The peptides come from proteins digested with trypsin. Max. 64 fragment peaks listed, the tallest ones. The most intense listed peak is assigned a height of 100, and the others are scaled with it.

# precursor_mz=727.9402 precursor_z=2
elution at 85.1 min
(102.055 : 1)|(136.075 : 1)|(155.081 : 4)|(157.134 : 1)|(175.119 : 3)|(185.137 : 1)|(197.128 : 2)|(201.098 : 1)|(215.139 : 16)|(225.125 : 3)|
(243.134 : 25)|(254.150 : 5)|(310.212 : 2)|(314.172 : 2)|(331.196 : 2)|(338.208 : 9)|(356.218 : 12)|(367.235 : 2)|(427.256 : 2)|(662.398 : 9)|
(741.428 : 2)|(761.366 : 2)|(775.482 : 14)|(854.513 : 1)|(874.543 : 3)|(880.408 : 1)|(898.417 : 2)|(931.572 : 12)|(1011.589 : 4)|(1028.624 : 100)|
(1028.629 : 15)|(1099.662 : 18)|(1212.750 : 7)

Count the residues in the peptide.
Its length is 13 residues.

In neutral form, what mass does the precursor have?
1453.866 Da, calculated as (m/z − 1.00728) × 2.

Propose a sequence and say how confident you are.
{"ELLAPGVLFNLIR": "near certain"}

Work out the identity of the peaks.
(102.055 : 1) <a1>|(136.075 : 1) <none>|(155.081 : 4) <int. PG>|(157.134 : 1) <none>|(175.119 : 3) <y1>|(185.137 : 1) <none>|(197.128 : 2) <none>|(201.098 : 1) <none>|(215.139 : 16) <a2>|(225.125 : 3) <b2-H2O>|
(243.134 : 25) <b2>|(254.150 : 5) <int. PGV>|(310.212 : 2) <none>|(314.172 : 2) <none>|(331.196 : 2) <none>|(338.208 : 9) <b3-H2O>|(356.218 : 12) <b3>|(367.235 : 2) <int. PGVL>|(427.256 : 2) <b4>|(662.398 : 9) <y5>|
(741.428 : 2) <none>|(761.366 : 2) <none>|(775.482 : 14) <y6>|(854.513 : 1) <none>|(874.543 : 3) <y7>|(880.408 : 1) <none>|(898.417 : 2) <none>|(931.572 : 12) <y8>|(1011.589 : 4) <none>|(1028.624 : 100) <y9>|
(1028.629 : 15) <none>|(1099.662 : 18) <y10>|(1212.750 : 7) <y11>

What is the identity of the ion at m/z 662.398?
m/z 662.398 = y5; the last 5 residues (FNLIR), charge 1+.

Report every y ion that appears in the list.
y1, y5, y6, y7, y8, y9, y10 and y11.